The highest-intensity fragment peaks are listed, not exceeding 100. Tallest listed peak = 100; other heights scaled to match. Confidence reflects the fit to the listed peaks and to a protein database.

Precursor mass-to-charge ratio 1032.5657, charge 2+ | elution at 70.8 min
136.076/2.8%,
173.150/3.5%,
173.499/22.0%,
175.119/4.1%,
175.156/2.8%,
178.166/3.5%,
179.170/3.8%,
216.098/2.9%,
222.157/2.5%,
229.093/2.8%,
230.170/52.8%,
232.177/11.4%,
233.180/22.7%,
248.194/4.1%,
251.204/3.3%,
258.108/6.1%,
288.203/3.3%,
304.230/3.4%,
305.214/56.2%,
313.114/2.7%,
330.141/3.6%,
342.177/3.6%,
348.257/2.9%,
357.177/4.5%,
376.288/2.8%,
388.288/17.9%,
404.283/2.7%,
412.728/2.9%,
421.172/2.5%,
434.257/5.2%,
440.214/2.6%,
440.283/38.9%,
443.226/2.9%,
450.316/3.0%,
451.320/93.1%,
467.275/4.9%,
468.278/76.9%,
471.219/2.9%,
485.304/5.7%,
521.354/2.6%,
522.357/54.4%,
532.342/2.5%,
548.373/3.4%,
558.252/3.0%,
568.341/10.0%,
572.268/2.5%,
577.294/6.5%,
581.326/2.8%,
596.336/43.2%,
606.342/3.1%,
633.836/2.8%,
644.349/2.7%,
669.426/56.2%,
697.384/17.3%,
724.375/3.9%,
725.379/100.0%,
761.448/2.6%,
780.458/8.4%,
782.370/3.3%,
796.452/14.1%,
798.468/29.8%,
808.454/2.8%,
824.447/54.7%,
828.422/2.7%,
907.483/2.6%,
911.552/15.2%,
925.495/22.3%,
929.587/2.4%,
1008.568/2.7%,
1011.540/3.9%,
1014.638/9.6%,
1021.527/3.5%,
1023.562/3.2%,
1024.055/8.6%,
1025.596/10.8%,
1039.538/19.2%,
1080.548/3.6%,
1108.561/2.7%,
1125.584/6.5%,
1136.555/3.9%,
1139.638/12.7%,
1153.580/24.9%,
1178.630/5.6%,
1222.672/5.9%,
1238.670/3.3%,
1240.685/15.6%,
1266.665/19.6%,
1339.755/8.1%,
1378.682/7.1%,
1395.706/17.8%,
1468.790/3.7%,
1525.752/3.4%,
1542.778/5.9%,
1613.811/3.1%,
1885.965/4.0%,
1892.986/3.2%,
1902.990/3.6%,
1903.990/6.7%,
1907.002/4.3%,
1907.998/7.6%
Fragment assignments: 136.076 = imm Y | 216.098 = internal TN | 229.093 = internal NN | 258.108 = internal QE | 305.214 = whole tag | 330.141 = internal TNN | 342.177 = internal NNL | 357.177 = internal QEV | 440.283 = a1 | 443.226 = internal TNNL | 451.320 = y1 | 468.278 = b1 | 471.219 = internal NNLE | 522.357 = y2 | 568.341 = a2 | 596.336 = b2 | 669.426 = y3 | 697.384 = a3 | 725.379 = b3 | 780.458 = y4-H2O | 796.452 = a4 | 798.468 = y4 | 824.447 = b4 | 907.483 = b5-H2O | 911.552 = y5 | 925.495 = b5 | 1008.568 = y6-NH3 | 1011.540 = a6 | 1021.527 = b6-H2O | 1023.562 = parent-H2O^2+ | 1024.055 = parent-NH3^2+ | 1025.596 = y6 | 1039.538 = b6 | 1125.584 = a7 | 1136.555 = b7-NH3 | 1139.638 = y7 | 1153.580 = b7 | 1222.672 = y8-H2O | 1238.670 = a8 | 1240.685 = y8 | 1266.665 = b8 | 1339.755 = y9 | 1378.682 = b9-NH3 | 1395.706 = b9 | 1468.790 = y10 | 1525.752 = b10-NH3 | 1542.778 = b10 | 1613.811 = b11
Putative IDs:
1) (tmtpro)-YQEVTNNLEFAK(tmtpro): 99%
Modified residues: a TMTpro tag on the N-terminus and a TMTpro tag on K12 | Molecular formula: C81[13C]14H148N18[15N]4O28 | Precursor mass error: -0.8 ppm | Intensity explained: 75% | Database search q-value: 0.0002 | Residues the ladder does not order: none

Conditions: The sample originates from Rattus norvegicus. The sample: material: whole brain. Digested with trypsin. Fragmentation: HCD; instrument: Orbitrap Fusion.